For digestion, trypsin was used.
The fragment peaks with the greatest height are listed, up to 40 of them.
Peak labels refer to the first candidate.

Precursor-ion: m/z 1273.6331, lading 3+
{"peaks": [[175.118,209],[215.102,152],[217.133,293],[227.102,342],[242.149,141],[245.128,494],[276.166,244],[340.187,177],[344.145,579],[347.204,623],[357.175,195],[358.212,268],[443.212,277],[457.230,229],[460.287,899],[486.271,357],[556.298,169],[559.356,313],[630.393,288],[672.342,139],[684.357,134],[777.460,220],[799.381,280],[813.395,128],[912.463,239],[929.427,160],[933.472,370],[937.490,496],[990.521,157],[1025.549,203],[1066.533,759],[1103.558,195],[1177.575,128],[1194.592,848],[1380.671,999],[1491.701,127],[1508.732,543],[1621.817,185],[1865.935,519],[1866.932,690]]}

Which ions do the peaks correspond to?
175.118 is y1+ +R | 276.166 is y2+ +T | 347.204 is y3+ +A | 460.287 is y4+ +L | 559.356 is y5+ +V | 630.393 is y6+ +A | 777.460 is y7+ +F | 937.490 is y8+ +C[+57.0215] | 1066.533 is y9+ +E | 1194.592 is y10+ +Q | 1380.671 is y11+ +W | 1508.732 is y12+ +Q | 1621.817 is y13+ +L | 1865.935 is y15+ +PF | 933.472 is y15++ | 215.102 is b2+ +VD | 344.145 is b3+ +E | 443.212 is b4+ +V | 556.298 is b5+ +L | 684.357 is b6+ +Q | 799.381 is b7+ +D | 912.463 is b8+ +L | 1025.549 is b9+ +L | 1177.575 is y10-NH3+ | 1491.701 is y12-NH3+ | 217.133 is internal PF-CO | 227.102 is internal PE | 242.149 is internal LQ | 245.128 is internal PF | 340.187 is internal PEL | 357.175 is internal LQD | 358.212 is internal LPF | 457.230 is internal DEVL | 486.271 is internal PFLQ | 1866.932 is y15+ isotope

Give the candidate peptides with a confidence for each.
VDEVLQDLLNC[+57.0215]LDSPELPFLQWQEC[+57.0215]FAVLATR
Confidence: 99%
Next best: none found

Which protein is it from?
Acetyl-CoA carboxylase 2 (ACC2, F4I1L3), residues 898 to 929 (not unique: other genes encoding it, 4).

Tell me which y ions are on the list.
y1, y2, y3, y4, y5, y6, y7, y8, y9, y10, y11, y12, y13 and y15.